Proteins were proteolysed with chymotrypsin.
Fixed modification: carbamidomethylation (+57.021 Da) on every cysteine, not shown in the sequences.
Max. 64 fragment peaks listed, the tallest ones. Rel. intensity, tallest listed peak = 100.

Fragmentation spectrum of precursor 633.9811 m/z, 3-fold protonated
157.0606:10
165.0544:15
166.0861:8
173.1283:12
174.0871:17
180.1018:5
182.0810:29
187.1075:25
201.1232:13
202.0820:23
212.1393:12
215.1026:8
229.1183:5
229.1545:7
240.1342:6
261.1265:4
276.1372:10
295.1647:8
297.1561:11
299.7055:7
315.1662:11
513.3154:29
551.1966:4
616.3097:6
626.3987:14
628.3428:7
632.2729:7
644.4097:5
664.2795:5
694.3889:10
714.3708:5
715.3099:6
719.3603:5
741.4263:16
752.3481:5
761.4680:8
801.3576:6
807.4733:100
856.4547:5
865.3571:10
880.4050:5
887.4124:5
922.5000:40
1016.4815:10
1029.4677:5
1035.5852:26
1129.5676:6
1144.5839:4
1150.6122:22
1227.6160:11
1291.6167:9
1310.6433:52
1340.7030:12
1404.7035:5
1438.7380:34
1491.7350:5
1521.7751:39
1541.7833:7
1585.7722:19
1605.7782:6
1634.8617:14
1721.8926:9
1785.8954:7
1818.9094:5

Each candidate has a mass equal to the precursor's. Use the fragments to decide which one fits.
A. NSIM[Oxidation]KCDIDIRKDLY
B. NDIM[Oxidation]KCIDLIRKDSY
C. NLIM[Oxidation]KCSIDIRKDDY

NSIM[Oxidation]KCDIDIRKDLY, candidate A. Tally of matched b and y ions: 15 for A, 2 for B and 2 for C.

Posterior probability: 99%
Annotated peaks:
y1+	182.08
y2+	295.16
y5+	694.39
y6+	807.47
y7+	922.50
y8+	1035.59
y9+	1150.61
y10+	1310.64
y11+	1438.74
y12+	1585.77
y14+	1785.90
b2+	202.08
b3+	315.17
b7+	865.36
b13+	1605.78
y12-CH4SO+	1521.78
y13-CH4SO+	1634.86
y14-CH4SO+	1721.89
b3-H2O+	297.16
b7-CH4SO+	801.36
b9-CH4SO+	1029.47
b13-CH4SO+	1541.78
a2+	174.09
internal SI-CO	173.13
internal SI	201.12
internal DI	229.12
internal IM[Oxidation]	261.13
internal M[Oxidation]K	276.14
internal DIRK	513.32
internal M[Oxidation]KCD	551.20